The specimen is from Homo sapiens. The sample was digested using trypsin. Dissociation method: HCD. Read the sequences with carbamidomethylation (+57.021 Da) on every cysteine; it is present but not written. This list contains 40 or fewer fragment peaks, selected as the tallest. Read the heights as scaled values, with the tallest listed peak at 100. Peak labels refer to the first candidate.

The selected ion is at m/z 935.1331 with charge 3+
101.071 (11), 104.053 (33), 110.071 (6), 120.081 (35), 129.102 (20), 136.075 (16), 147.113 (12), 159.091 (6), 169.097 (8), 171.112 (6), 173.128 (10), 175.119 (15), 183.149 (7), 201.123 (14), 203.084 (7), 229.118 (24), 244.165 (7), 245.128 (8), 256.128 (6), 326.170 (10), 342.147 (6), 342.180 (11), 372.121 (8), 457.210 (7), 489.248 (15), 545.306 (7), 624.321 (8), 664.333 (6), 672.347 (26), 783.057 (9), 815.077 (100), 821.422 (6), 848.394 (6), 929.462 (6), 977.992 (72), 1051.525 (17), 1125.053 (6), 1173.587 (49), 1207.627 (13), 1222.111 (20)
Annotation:
mz,ion
175.119,y1 +R
672.347,y10(2+)
821.422,y13(2+) +NAI
929.462,y15(2+) +SE
977.992,y16(2+) +P
1051.525,y17(2+) +F
1125.053,y18(2+) +F
1173.587,y19(2+) +P
1222.111,y20(2+) +P
815.077,y20(3+)
229.118,b2 +ID
457.210,b4 +MP
848.394,b7 +PFF
342.147,b3-H2O
201.123,a2
245.128,int PF
342.180,int PPF
489.248,int PPFF
104.053,imm M
120.081,imm F
136.075,imm Y
Hits:
  IDMPPFFPSENAIPPTFYRPYFR at M+1 (strong, 90%)
Mods: none
Theoretical neutral mass: 2801.3676 Da
Intensity explained: 74%
Cleavages seen: 10 of 22
Protein: Transforming growth factor beta-2 proprotein (TGFB2, P61812)
Position in protein: 106-128